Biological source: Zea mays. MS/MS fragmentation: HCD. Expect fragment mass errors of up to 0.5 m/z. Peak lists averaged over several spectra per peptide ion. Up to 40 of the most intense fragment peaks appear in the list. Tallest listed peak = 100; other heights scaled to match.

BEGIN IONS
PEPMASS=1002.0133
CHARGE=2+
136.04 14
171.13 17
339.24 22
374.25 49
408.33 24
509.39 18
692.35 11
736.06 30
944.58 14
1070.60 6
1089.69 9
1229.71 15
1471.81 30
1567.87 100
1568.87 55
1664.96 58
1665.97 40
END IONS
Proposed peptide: IGAPPPPSGGLPGTLN(deam)SDQAR (75%) or IGAPPPPSGGLPGTLNSDQ(deam)AR (10%)
The fragments leave the site open.
From protein: Oxygen-evolving enhancer protein 3-1, chloroplastic (PSBQ1, Q41048)
Location: 76-96
Peak annotations, taking the likeliest candidate:
b(2): 171.13
b(4): 339.24
y(3): 374.25
a(5): 408.33
y(15)^2: 736.06
b(11): 944.58
a(13): 1070.60
y(12): 1229.71
y(16): 1567.87
y(16) iso1: 1568.87
y(17): 1664.96
y(17) iso1: 1665.97